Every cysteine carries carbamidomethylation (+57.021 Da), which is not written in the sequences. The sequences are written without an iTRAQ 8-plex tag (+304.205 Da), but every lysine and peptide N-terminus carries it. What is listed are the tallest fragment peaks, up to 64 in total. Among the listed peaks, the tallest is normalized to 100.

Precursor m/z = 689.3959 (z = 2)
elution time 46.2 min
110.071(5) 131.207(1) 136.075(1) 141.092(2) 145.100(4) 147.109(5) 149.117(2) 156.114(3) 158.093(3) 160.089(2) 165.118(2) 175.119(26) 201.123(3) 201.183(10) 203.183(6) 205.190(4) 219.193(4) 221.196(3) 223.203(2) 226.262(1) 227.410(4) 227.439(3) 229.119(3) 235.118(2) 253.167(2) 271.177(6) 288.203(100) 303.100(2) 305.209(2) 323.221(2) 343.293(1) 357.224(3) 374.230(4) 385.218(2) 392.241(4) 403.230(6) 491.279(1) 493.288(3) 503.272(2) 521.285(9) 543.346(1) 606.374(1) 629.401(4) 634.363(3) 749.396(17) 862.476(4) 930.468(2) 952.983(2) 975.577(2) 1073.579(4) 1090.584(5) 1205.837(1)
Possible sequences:
- SEIDLLDIR, probability 0.99
Modified residues: only the fixed ones; Cleavages seen: 8 of 8; Neutral mass: 1376.777 Da
Matched peaks:
| m/z | ion |
|---|---|
| 158.093 | y1-17 |
| 175.119 | y1 |
| 201.123 | ID-28 internal |
| 229.119 | ID internal |
| 271.177 | y2-17 |
| 288.203 | y2 |
| 305.209 | intact tag |
| 385.218 | y3-18 |
| 392.241 | b1 |
| 403.230 | y3 |
| 493.288 | a2 |
| 503.272 | b2-18 |
| 521.285 | b2 |
| 606.374 | a3 |
| 629.401 | y5 |
| 634.363 | b3 |
| 749.396 | b4 |
| 862.476 | b5 |
| 975.577 | b6 |
| 1090.584 | b7 |

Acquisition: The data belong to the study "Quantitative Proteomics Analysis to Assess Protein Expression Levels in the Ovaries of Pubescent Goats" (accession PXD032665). The sample was obtained from Capra hircus. Recorded for this sample: strain: Anhui white goat; material: ovary; itraq mix: prepubertal and pubertal ovaries. The proteins underwent trypsin digestion. Instrument for these spectra: Q Exactive HF.